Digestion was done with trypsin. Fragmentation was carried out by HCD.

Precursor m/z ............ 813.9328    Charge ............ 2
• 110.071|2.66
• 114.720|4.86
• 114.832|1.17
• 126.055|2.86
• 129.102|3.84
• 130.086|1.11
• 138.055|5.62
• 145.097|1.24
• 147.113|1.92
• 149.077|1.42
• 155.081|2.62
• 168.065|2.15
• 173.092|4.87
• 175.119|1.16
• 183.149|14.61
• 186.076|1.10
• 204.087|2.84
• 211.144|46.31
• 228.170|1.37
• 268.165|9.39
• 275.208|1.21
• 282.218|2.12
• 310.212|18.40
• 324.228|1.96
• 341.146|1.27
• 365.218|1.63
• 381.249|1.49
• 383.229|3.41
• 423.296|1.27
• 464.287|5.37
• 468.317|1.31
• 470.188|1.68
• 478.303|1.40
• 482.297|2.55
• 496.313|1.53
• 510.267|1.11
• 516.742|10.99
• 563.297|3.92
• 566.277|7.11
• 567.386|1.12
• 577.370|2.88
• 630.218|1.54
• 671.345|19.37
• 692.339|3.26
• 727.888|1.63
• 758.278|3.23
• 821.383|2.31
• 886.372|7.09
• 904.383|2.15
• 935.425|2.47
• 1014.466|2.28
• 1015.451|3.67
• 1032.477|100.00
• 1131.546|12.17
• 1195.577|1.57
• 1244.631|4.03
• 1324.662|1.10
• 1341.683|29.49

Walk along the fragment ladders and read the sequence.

The precursor ion (m/z 813.9328, charge 2+) has a neutral mass of 1625.851 Da.

y series from the C-terminal end, starting value H2O + H+ (19.018):
y1 147.113: +128.095 = K
y2 275.208: +128.095 = K
y4 563.297: +288.089 = tentatively C(+57.02) + Q, order unknown
y5 692.339: +129.042 = E
y6 821.383: +129.044 = E
y7 935.425: +114.042 = N
y8 1032.477: +97.052 = P
y9 1131.546: +99.069 = V
y10 1244.631: +113.085 = L/I
y11 1341.683: +97.052 = P
How far from the last y ion to MH+? 285.18 = a stretch of undetermined residues

b-ion ladder, read starting at the N-terminus, from a single proton (1.007):
b2 173.092: +172.085 = tentatively A + T, order unknown
b4 383.229: +210.137 = tentatively L/I + P, order unknown
b5 496.313: +113.084 = L/I

Between the cleavages of b 173.092 and y 1341.683, by the precursor mass: 113.09 = L/I

Putting the steps together: [172.085]LPLVPNEE[288.089]KK. This is not a full sequence. L = Leu or Ile.

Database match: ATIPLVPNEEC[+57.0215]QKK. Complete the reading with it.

172.085 = AT (calculated 172.085)
288.089 = C[+57.0215]Q (calculated 288.089)
Its calculated mass is 1625.845 Da, and the precursor gives 1625.851.

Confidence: confident
Fragment matches:
- y1, 147.113
- y2, 275.208
- y4, 563.297
- y5, 692.339
- y6, 821.383
- y7, 935.425
- y8, 1032.477
- y8 2+, 516.742
- y9, 1131.546
- y9 2+, 566.277
- y10, 1244.631
- y11, 1341.683
- y11 2+, 671.345
- y12 2+, 727.888
- b2, 173.092
- b4, 383.229
- b5, 496.313
- y1-H2O, 129.102
- y1-NH3, 130.086
- y8-H2O, 1014.466
- y8-NH3, 1015.451
- y11-NH3, 1324.662
- b2-H2O, 155.081
- b3-H2O, 268.165
- b4-H2O, 365.218
- b5-H2O, 478.303
- b6-H2O, 577.370
- a2, 145.097
- a5, 468.317
- internal IP-CO, 183.149
- internal IP, 211.144
- internal PLV, 310.212
- internal IPL, 324.228
- internal PNE, 341.146
- internal IPLV, 423.296
- internal PNEE, 470.188
- internal PNEEC[+57.0215], 630.218
- internal PNEEC[+57.0215]Q, 758.278